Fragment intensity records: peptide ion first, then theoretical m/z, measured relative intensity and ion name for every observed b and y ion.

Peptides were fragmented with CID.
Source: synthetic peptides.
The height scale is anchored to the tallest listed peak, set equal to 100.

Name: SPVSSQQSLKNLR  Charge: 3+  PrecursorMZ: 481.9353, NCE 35
175.119   1 = y1
185.092   7 = b2
284.160   7 = b3
288.203   1 = y2
322.216   1 = y5++
365.732   1 = y6++
371.193   4 = b4
402.246   2 = y3
429.761   2 = y7++
458.225   2 = b5
493.791   5 = y8++
521.780   1 = b10++
530.341   1 = y4
537.307   18 = y9++
580.823   100 = y10++
586.283   1 = b6
630.357   79 = y11++
635.344   1 = b12++
678.883   4 = y12++
714.342   1 = b7
730.457   1 = y6
801.374   1 = b8
858.516   1 = y7
914.458   1 = b9
1073.606   1 = y9

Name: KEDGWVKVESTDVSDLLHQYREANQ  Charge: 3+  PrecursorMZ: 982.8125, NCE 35
309.154   1 = y5++
332.156   1 = y3
358.174   2 = b6++
373.172   13 = b3
422.222   1 = b7++
430.193   1 = b4
461.199   2 = y4
523.244   19 = y8++
536.277   1 = b9++
579.786   10 = y9++
579.793   10 = b10++
616.273   16 = b5
617.300   24 = y5
630.317   1 = b11++
636.328   18 = y10++
693.842   7 = y11++
715.341   30 = b6
737.358   12 = y12++
737.365   12 = b13++
780.363   61 = y6
786.892   38 = y13++
838.394   27 = b15++
843.436   19 = b7
844.405   17 = y14++
894.929   15 = y15++
894.936   15 = b16++
908.422   70 = y7
938.445   28 = y16++
942.504   32 = b8
951.478   38 = b17++
1002.966   21 = y17++
1020.008   59 = b18++
1045.481   100 = y8
1052.501   30 = y18++
1071.547   16 = b9
1084.037   59 = b19++
1116.548   60 = y19++
1158.565   33 = y9
1158.579   33 = b10
1165.569   51 = b20++
1166.082   51 = y20++
1243.619   18 = b21++
1259.122   7 = y21++
1259.627   11 = b11
1271.649   17 = y10
1287.633   63 = y22++
1308.141   11 = b22++
1343.659   29 = b23++
1345.146   18 = y23++
1374.654   21 = b12
1386.676   7 = y11
1400.680   23 = b24++
1409.668   15 = y24++
1473.708   15 = y12
1473.722   15 = b13
1560.754   2 = b14
1572.776   5 = y13
1675.781   10 = b15
1687.803   2 = y14
1788.851   5 = y15
1788.865   5 = b16
1875.883   2 = y16
1901.949   9 = b17

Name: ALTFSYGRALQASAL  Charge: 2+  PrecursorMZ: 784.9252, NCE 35
286.176   1 = b3
290.171   7 = y3
361.208   14 = y4
415.248   2 = y8++
433.245   1 = b4
448.735   1 = b8++
484.253   2 = b9++
489.267   25 = y5
520.277   2 = b5
525.291   1 = y10++
540.795   4 = b10++
602.351   8 = y6
604.825   34 = b11++
640.343   90 = b12++
642.341   3 = y12++
673.388   4 = y7
683.859   100 = b13++
692.865   9 = y13++
719.378   54 = b14++
740.361   5 = b7
749.407   2 = y14++
829.489   4 = y8
886.510   16 = y9
896.462   13 = b8
967.500   14 = b9
1049.574   8 = y10
1080.584   78 = b10
1136.606   6 = y11
1208.642   59 = b11
1279.679   37 = b12
1283.674   2 = y12
1366.711   5 = b13
1384.722   1 = y13
1437.749   1 = b14

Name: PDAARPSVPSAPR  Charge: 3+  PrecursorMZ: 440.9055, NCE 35
136.589   1 = y2++
172.108   1 = y3++
175.119   7 = y1
213.087   17 = b2
256.135   3 = b5++
264.150   91 = y5++
272.172   3 = y2
284.124   7 = b3
304.661   1 = b6++
313.685   1 = y6++
343.209   10 = y3
348.177   14 = b7++
357.201   1 = y7++
397.711   54 = b8++
405.727   6 = y8++
430.241   31 = y4
446.238   1 = b9++
483.778   6 = y9++
489.754   1 = b10++
511.262   9 = b5
519.296   26 = y10++
525.272   4 = b11++
527.294   69 = y5
554.815   100 = y11++
573.799   2 = b12++
608.315   2 = b6
612.328   87 = y12++
626.362   5 = y6
695.347   5 = b7
713.394   1 = y7
794.416   33 = b8
810.447   3 = y8
978.500   1 = b10
1049.537   1 = b11

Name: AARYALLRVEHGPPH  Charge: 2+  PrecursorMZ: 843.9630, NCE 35
253.130   7 = y2
299.183   15 = b3
350.182   40 = y3
386.690   1 = y7++
407.204   51 = y4
458.280   4 = b8++
462.246   5 = b4
464.741   1 = y8++
507.814   2 = b9++
533.283   5 = b5
544.263   86 = y5
572.335   14 = b10++
613.344   4 = y11++
640.865   37 = b11++
646.367   10 = b6
669.375   51 = b12++
673.305   13 = y6
694.875   6 = y12++
717.902   16 = b13++
759.451   24 = b7
766.428   39 = b14++
772.374   23 = y7
772.926   23 = y13++
808.444   16 = y14++
915.552   9 = b8
928.475   12 = y8
1014.621   28 = b9
1041.559   8 = y9
1143.663   100 = b10
1154.643   11 = y10
1225.680   23 = y11
1280.722   16 = b11
1337.744   18 = b12
1388.743   31 = y12
1531.849   1 = b14

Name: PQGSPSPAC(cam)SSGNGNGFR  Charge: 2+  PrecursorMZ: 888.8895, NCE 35
283.140   5 = b3
322.187   1 = y2
370.172   24 = b4
379.209   6 = y3
467.225   5 = b5
493.252   3 = y4
528.220   1 = y10++
550.273   13 = y5
554.257   12 = b6
612.265   28 = y12++
651.310   1 = b7
655.781   3 = y13++
664.316   6 = y6
704.307   47 = y14++
721.338   19 = y7
722.347   14 = b8
747.823   11 = y15++
776.334   23 = y16++
808.370   20 = y8
840.363   5 = y17++
882.377   2 = b9
895.402   20 = y9
969.409   3 = b10
1055.432   35 = y10
1056.442   21 = b11
1113.463   1 = b12
1126.469   7 = y11
1223.522   97 = y12
1227.506   7 = b13
1284.527   1 = b14
1310.554   10 = y13
1398.570   4 = b15
1407.607   100 = y14
1455.592   1 = b16
1494.639   10 = y15
1551.661   39 = y16
1602.660   2 = b17
1679.719   1 = y17

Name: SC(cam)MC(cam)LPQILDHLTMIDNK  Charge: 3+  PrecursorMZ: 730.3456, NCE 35
245.137   1 = y4++
248.070   8 = b2
261.156   4 = y2
310.657   1 = y5++
361.181   1 = y6++
376.183   2 = y3
379.110   3 = b3
417.723   1 = y7++
486.253   2 = y8++
489.267   1 = y4
539.141   2 = b4
600.308   3 = y10++
620.307   1 = y5
652.225   7 = b5
656.850   2 = y11++
678.299   1 = b11++
721.355   11 = y6
749.278   1 = b6
769.406   45 = y13++
825.948   21 = y14++
834.439   1 = y7
850.885   3 = b14++
877.336   1 = b7
905.963   53 = y15++
907.427   14 = b15++
964.940   5 = b16++
971.498   100 = y8
990.421   2 = b8
1051.499   1 = y17++
1086.525   2 = y9
1103.505   1 = b9
1199.609   1 = y10
1312.693   1 = y11
1468.675   1 = b12
1537.804   1 = y13
1569.722   1 = b13

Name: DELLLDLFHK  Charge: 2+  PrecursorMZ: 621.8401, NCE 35
245.077   36 = b2
284.172   5 = y2
330.179   6 = y5++
358.161   51 = b3
386.721   1 = y6++
431.240   11 = y3
443.263   8 = y7++
471.245   30 = b4
499.805   38 = y8++
544.324   25 = y4
548.787   1 = b9++
564.327   9 = y9++
584.329   11 = b5
659.351   55 = y5
699.356   11 = b6
772.435   100 = y6
812.440   6 = b7
885.519   62 = y7
959.508   5 = b8
998.603   19 = y8
1096.567   18 = b9

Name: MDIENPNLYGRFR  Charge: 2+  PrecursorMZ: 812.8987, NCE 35
247.075   1 = b2
322.187   1 = y2
360.159   1 = b3
406.232   1 = y6++
463.254   1 = y7++
478.288   1 = y3
489.201   1 = b4
511.780   7 = y8++
535.310   1 = y4
568.802   28 = y9++
603.244   1 = b5
652.309   1 = b11++
689.865   100 = y11++
698.373   2 = y5
700.297   1 = b6
747.378   1 = y12++
814.340   1 = b7
925.500   1 = y7
927.424   1 = b8
1022.553   2 = y8
1090.487   1 = b9
1136.596   1 = y9
1147.509   1 = b10
1265.639   1 = y10
1303.610   1 = b11
1378.723   1 = y11
1450.678   1 = b12
1493.750   1 = y12

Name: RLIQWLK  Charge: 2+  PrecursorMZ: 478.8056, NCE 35
147.113   11 = y1
256.171   1 = b4++
260.197   10 = y2
270.192   3 = b2
344.213   2 = y5++
349.211   8 = b5++
383.277   13 = b3
405.753   2 = b6++
446.276   11 = y3
511.335   51 = b4
574.335   3 = y4
687.419   4 = y5
697.414   80 = b5
800.503   5 = y6
810.498   100 = b6

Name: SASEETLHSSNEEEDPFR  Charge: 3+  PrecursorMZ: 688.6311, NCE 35
210.124   1 = y3++
246.108   4 = b3
322.187   2 = y2
332.158   2 = y5++
375.151   6 = b4
419.240   39 = y3
428.196   3 = b8++
461.201   4 = y7++
504.194   6 = b5
515.228   7 = b10++
518.223   8 = y8++
534.267   24 = y4
561.739   4 = y9++
572.249   9 = b11++
605.241   10 = b6
605.255   10 = y10++
636.771   41 = b12++
663.310   38 = y5
701.292   14 = b13++
718.325   4 = b7
730.326   14 = y12++
765.813   22 = b14++
780.850   57 = y13++
792.352   28 = y6
823.327   22 = b15++
845.371   17 = y14++
855.384   9 = b8
871.853   4 = b16++
909.892   15 = y15++
921.395   8 = y7
942.416   5 = b9
945.387   24 = b17++
953.409   100 = y16++
1029.448   6 = b10
1035.438   6 = y8
1122.470   1 = y9
1143.491   5 = b11
1209.502   1 = y10
1272.534   4 = b12
1401.576   1 = b13
1560.693   1 = y13